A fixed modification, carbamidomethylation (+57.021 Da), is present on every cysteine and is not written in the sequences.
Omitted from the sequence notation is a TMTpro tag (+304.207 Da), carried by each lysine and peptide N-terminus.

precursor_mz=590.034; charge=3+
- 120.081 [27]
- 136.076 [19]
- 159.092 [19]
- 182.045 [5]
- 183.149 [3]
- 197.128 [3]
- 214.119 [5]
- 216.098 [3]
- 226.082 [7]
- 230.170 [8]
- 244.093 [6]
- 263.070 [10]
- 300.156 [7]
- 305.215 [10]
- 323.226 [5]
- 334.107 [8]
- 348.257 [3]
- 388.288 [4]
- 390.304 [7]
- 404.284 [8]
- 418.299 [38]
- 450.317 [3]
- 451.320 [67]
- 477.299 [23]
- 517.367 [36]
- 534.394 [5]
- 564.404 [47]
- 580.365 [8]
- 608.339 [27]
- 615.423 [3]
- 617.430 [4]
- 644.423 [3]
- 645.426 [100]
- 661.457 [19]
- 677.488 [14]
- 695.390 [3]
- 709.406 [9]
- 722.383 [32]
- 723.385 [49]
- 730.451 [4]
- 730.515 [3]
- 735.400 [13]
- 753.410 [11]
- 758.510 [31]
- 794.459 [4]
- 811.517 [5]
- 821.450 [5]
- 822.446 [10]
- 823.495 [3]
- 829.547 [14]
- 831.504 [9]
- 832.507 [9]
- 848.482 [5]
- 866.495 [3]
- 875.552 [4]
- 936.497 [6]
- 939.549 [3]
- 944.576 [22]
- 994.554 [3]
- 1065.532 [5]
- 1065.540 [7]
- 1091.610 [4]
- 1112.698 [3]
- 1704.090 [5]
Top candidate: LVQLADM(ox)LLK
ID confidence: 0.99
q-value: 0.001
From protein: Myb-binding protein 1A (Mybbp1a, O35821)
Protein positions: 543-552
Taxon: Rattus norvegicus
Neutral mass: 1767.080 Da
Order not shown by the fragments: none
What each peak is: 263.07: internal DM(ox); 300.16: internal LAD; 305.22: tag ion; 334.11: internal ADM(ox); 390.30: a1; 418.30: b1; 451.32: y1; 517.37: b2; 564.40: y2; 617.43: a3; 645.43: b3; 677.49: y3; 730.52: a4; 758.51: b4; 829.55: b5; 875.55: y5-CH4SO; 939.55: y5; 944.58: b6; 1091.61: b7

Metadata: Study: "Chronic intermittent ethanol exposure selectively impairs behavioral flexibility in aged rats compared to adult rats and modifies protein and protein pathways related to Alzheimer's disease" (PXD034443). The biological material was derived from Rattus norvegicus. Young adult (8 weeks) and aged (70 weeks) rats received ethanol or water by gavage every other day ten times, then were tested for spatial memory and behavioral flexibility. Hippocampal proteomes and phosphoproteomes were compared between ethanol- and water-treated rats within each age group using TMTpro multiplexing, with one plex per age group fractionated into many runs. Sample conditions: material: hippocampus; time: young adult (8 weeks old at start); tmt mix: ethanol gavage and water gavage rats; fraction: 18. Peptides were generated by digestion with trypsin. Acquisition instrument: Q Exactive HF.